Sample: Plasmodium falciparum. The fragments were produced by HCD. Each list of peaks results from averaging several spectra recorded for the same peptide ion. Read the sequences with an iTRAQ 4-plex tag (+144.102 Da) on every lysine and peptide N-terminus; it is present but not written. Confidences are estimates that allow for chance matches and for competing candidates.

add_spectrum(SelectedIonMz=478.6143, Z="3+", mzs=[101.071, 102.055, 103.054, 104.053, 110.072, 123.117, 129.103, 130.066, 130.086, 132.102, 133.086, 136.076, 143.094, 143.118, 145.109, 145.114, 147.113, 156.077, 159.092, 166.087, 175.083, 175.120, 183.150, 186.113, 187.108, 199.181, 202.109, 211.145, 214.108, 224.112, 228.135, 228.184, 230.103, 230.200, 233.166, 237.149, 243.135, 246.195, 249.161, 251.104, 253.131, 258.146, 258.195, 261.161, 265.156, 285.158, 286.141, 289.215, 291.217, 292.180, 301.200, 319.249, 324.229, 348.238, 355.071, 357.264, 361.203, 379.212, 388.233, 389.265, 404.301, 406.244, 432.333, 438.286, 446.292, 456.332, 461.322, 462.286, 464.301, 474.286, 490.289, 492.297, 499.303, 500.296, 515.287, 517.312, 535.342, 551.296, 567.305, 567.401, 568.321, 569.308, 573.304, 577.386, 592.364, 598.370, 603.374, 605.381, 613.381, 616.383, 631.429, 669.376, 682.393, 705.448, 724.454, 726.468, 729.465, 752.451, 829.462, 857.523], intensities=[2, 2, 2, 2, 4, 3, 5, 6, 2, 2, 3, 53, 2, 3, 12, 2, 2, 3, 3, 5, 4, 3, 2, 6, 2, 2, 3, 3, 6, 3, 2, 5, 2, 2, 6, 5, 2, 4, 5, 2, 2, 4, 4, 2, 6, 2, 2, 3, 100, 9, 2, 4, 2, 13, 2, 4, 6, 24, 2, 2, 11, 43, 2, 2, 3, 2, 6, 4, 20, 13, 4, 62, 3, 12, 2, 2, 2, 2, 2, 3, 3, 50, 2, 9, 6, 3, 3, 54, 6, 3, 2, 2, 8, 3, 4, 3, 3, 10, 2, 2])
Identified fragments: {"y1 +K": 291.217, "y2 +D": 406.244, "y3 +Y": 569.308, "y3^2": 285.158, "y4 +L": 682.393, "y5 +F": 829.462, "b1 +F": 292.180, "b2 +S": 379.212, "b3 +I": 492.297, "b4 +L": 605.381, "b5 +F": 752.451, "y2-18": 388.233, "y3-18": 551.296, "b2-18": 361.203, "b3-18": 474.286, "a3": 464.301, "a4": 577.386, "a5": 724.454, "LF-28 internal": 233.166, "LF internal": 261.161, "immonium Y": 136.076, "whole tag": 145.109}
Sequence: FSILFLYDK (0.99)
Calculated monoisotopic mass: 1432.8210 Da; Order not shown by the fragments: none